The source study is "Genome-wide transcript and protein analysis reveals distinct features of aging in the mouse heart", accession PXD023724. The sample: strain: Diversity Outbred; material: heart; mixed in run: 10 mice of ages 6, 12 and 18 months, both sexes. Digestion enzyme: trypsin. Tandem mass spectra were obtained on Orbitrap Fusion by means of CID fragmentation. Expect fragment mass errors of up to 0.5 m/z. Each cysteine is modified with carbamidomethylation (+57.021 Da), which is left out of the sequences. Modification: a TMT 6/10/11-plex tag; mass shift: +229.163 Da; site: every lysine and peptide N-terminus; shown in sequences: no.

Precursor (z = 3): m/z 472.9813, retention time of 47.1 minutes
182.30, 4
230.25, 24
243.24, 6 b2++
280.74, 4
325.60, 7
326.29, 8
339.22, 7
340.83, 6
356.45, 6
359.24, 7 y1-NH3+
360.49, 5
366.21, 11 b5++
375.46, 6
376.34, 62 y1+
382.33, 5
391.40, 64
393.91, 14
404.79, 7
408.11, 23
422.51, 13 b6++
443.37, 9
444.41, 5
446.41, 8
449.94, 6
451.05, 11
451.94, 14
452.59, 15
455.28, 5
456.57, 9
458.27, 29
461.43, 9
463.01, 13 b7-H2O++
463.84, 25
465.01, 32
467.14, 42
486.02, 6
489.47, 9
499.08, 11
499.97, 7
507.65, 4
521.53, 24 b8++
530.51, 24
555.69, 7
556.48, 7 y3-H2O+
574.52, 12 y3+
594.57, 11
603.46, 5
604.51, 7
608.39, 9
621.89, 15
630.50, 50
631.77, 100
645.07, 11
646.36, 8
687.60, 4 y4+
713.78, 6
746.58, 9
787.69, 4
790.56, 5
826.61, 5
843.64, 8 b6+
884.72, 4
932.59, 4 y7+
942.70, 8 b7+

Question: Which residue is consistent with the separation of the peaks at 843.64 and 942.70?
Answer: It works out to 99.06, which fits valine (V) (residue mass 99.07).

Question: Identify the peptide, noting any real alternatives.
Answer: VRGTSLVVK
Confidence: high, 90%
Not ruled out: nothing close

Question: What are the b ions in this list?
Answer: b2, b5, b6, b7 and b8.

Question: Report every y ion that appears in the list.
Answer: y1, y3, y4 and y7.

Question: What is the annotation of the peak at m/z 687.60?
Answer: The identity of the m/z 687.60 peak is y4+: the last 4 residues (LVVK), charge 1+.